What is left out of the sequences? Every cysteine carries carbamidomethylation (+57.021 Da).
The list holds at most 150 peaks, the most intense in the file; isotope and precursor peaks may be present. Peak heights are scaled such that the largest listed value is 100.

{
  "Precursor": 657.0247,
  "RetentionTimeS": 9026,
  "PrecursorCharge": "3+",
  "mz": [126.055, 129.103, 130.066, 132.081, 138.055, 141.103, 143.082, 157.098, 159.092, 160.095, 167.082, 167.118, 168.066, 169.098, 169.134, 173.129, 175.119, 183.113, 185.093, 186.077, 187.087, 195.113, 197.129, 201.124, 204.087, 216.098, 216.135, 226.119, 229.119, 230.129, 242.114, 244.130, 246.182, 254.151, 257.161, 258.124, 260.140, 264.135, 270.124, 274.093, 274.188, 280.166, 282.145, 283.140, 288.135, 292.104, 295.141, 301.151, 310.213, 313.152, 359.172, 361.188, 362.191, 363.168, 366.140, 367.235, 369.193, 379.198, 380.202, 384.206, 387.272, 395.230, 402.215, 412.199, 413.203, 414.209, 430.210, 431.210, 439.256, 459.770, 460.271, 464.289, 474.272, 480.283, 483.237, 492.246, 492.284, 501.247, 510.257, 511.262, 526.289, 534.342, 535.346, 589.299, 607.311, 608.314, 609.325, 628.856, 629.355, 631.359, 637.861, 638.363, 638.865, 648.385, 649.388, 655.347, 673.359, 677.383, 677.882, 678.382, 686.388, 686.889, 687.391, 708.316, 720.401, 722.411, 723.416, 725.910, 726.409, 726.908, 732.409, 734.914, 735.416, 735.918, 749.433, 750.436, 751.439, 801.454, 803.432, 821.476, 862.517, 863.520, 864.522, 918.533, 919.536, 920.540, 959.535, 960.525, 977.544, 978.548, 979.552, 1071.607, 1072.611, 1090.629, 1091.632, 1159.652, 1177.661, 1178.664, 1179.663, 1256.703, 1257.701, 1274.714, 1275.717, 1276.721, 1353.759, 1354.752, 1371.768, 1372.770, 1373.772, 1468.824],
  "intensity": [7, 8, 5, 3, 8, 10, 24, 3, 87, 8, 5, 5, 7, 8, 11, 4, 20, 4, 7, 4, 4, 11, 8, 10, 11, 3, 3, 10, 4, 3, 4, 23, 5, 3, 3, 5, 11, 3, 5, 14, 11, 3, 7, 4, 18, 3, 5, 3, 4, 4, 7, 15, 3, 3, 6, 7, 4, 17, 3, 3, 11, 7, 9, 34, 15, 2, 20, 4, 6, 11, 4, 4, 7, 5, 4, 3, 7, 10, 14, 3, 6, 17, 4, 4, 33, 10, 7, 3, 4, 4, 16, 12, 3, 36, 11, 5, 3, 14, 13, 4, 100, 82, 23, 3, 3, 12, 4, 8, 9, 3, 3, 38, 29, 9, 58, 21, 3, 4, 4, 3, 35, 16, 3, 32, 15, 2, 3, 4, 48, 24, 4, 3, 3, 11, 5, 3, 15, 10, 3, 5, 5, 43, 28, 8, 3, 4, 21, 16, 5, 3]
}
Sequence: [Carbamyl]-VTWAPPPSIDLTNFLVR (80%)
Observed mass: 1968.052 Da
Annotated peaks: 141.103 -> internal-AP-CO, 143.082 -> b1, 157.098 -> internal-PS-CO, 159.092 -> immonium W, 160.095 -> immonium W isotope, 167.082 -> internal-PS-H2O, 167.118 -> internal-PP-CO, 169.098 -> internal-AP, 173.129 -> internal-SI-CO, 175.119 -> y1, 183.113 -> internal-SI-H2O, 185.093 -> internal-PS, 195.113 -> internal-PP, 201.124 -> internal-SI, 216.098 -> internal-TN, 216.135 -> a2, 226.119 -> b2-H2O, 229.119 -> internal-ID, 230.129 -> internal-WA-CO, 244.130 -> b2, 257.161 -> y2-NH3, 258.124 -> internal-WA, 260.140 -> internal-TW-CO, 264.135 -> internal-PPS-H2O, 270.124 -> internal-TW-H2O, 274.188 -> y2, 282.145 -> internal-PPS, 288.135 -> internal-TW, 359.172 -> internal-TWA, 363.168 -> internal-TNF, 379.198 -> internal-PPPS, 380.202 -> internal-PPPS isotope, 387.272 -> y3, 395.230 -> internal-PPSI, 402.215 -> a3, 412.199 -> b3-H2O, 413.203 -> internal-PSID, 414.209 -> internal-PSID isotope, 430.210 -> b3, 431.210 -> b3 isotope, 474.272 -> internal-NFLV, 483.237 -> b4-H2O, 492.284 -> internal-PPPSI, 501.247 -> b4, 510.257 -> internal-PPSID, 511.262 -> internal-PPSID isotope, 526.289 -> internal-PSIDL, 534.342 -> y4, 535.346 -> y4 isotope, 607.311 -> internal-PPPSID, 608.314 -> internal-PPPSID isotope, 628.856 -> y11-H2O^2, 629.355 -> y11-H2O^2 isotope, 631.359 -> y5-NH3, 637.861 -> y11^2, 638.363 -> y11^2 isotope, 638.865 -> y11^2 2nd isotope, 648.385 -> y5, 649.388 -> y5 isotope, 677.383 -> y12-H2O^2, 677.882 -> y12-H2O^2 isotope, 678.382 -> y12-H2O^2 2nd isotope, 686.388 -> y12^2, 686.889 -> y12^2 isotope, 687.391 -> y12^2 2nd isotope, 725.910 -> y13-H2O^2, 726.409 -> y13-H2O^2 isotope, 726.908 -> y13-H2O^2 2nd isotope, 732.409 -> y6-NH3, 734.914 -> y13^2, 735.416 -> y13^2 isotope, 735.918 -> y13^2 2nd isotope, 749.433 -> y6, 750.436 -> y6 isotope, 751.439 -> y6 2nd isotope, 862.517 -> y7, 863.520 -> y7 isotope, 864.522 -> y7 2nd isotope, 959.535 -> y8-H2O, 960.525 -> y8-NH3, 977.544 -> y8, 978.548 -> y8 isotope, 979.552 -> y8 2nd isotope, 1090.629 -> y9, 1091.632 -> y9 isotope, 1159.652 -> y10-H2O, 1177.661 -> y10, 1178.664 -> y10 isotope, 1179.663 -> y10 2nd isotope, 1256.703 -> y11-H2O, 1257.701 -> y11-H2O isotope, 1274.714 -> y11, 1275.717 -> y11 isotope, 1276.721 -> y11 2nd isotope, 1353.759 -> y12-H2O, 1354.752 -> y12-NH3, 1371.768 -> y12, 1372.770 -> y12 isotope, 1373.772 -> y12 2nd isotope, 1468.824 -> y13

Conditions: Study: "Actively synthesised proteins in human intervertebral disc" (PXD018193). Sample from Homo sapiens. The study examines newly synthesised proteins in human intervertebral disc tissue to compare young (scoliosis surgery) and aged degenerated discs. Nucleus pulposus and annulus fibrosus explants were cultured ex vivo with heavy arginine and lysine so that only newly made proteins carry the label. The sample: material: nucleus pulposus; treatment: ex vivo explant culture with heavy arginine and lysine in hypoxia (1% oxygen); time: 7 days; medium: arginine- and lysine-free alpha-MEM with 10% dialysed FBS, Arg6 and Lys4. Digestion protease: trypsin. For these measurements the instrument was Orbitrap Fusion Lumos and fragmentation was done by HCD.